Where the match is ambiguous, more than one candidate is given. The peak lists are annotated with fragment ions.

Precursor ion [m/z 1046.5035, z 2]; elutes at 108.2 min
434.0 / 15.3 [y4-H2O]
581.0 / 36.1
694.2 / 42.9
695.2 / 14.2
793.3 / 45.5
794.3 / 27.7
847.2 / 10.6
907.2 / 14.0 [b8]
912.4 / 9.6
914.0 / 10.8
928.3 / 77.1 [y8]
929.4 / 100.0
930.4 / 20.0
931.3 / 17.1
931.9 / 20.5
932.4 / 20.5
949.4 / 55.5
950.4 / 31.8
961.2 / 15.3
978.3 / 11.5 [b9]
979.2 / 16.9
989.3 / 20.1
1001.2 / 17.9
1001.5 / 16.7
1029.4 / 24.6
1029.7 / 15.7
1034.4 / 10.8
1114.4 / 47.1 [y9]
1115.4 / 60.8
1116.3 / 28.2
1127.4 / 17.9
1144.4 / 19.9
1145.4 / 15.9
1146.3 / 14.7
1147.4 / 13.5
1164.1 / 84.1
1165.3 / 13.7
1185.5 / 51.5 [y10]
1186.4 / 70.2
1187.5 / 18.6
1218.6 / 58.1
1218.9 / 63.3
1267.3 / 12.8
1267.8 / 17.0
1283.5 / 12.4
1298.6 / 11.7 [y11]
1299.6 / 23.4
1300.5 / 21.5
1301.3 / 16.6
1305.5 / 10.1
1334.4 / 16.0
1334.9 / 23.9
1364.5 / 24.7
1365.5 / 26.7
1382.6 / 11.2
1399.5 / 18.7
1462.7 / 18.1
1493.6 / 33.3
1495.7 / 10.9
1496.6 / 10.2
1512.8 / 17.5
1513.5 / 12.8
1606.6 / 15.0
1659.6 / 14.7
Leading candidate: DDGLTEYIAWPLEHTFGK - 0.90
Modifications: none | Matched intensity: 14% | Observed mass: 2090.992 Da | Order taken from the database: D1-Y7, P11-K18

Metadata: Taxonomy: Rhizobium cf. leguminosarum. Recorded for this sample: material: whole cell lysate; treatment: sulfoquinovose. For digestion, trypsin was used. These are CID spectra acquired on LTQ Orbitrap Elite. Fragment m/z values are accurate only to about 0.5.